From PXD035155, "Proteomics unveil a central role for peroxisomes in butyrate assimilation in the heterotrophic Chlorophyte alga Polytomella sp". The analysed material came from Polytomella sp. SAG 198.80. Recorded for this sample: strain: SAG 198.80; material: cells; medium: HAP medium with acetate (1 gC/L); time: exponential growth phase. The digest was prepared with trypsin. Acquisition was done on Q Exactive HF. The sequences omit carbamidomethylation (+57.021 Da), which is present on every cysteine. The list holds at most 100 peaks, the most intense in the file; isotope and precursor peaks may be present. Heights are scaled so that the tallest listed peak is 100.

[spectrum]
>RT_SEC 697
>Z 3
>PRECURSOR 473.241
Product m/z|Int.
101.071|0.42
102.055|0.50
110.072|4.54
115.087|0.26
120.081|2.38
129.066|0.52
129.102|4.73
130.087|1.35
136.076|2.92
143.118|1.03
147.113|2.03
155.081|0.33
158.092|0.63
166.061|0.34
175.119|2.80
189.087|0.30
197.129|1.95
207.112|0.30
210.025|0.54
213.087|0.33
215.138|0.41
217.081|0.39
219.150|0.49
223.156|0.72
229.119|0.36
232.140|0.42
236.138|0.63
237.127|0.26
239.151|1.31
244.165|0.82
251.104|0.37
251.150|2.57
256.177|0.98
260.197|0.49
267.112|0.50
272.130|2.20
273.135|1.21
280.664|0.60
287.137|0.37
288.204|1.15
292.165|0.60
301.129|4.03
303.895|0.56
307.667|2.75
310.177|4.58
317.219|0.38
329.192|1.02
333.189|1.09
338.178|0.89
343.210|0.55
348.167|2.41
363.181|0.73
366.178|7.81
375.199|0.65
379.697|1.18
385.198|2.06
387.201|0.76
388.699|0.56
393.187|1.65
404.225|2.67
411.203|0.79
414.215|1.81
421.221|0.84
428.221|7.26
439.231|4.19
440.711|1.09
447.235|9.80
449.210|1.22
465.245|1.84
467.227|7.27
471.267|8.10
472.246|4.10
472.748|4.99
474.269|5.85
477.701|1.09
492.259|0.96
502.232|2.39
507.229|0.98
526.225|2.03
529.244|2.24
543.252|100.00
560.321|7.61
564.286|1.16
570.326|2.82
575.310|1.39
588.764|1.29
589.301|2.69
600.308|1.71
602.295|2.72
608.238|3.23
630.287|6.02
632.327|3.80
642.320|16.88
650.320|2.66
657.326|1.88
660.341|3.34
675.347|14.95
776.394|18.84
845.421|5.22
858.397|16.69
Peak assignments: 147.113 y1+, 310.177 y2+, 447.235 y3+, 560.321 y4+, 280.664 y4++, 675.347 y5+, 338.178 y5++, 776.394 y6+, 388.699 y6++, 256.177 b2+, 428.221 b4+, 543.252 b5+, 272.130 b5++, 642.320 b6+, 858.397 b8+, 129.102 y1-H2O+, 130.087 y1-NH3+, 292.165 y2-H2O+, 379.697 y6-H2O++, 239.151 b2-NH3+, 120.081 b2-NH3++, 411.203 b4-NH3+, 526.225 b5-NH3+, 363.181 b7-H2O++, 189.087 internal TD-CO, 217.081 internal TD, 223.156 internal LH-CO, 229.119 internal DL, 251.150 internal LH, 273.135 internal HY-CO, 301.129 internal HY, 366.178 internal DLH, 414.215 internal LHY, 467.227 internal TDLH, 529.244 internal DLHY, 110.072 H immonium, 136.076 Y immonium
Match: VRGDDVTDLHYK
Probability correct: 0.99
Modified residues: none
Monoisotopic mass: 1416.6997 Da
Explained intensity: 70%
Bond coverage: 9 of 11
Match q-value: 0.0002
Protein match: Proteasome subunit beta (PPAR00522_LOCUS21067, A0A7S0YSK3)
Residues: 246-257
Neutral mass: 1416.701 Da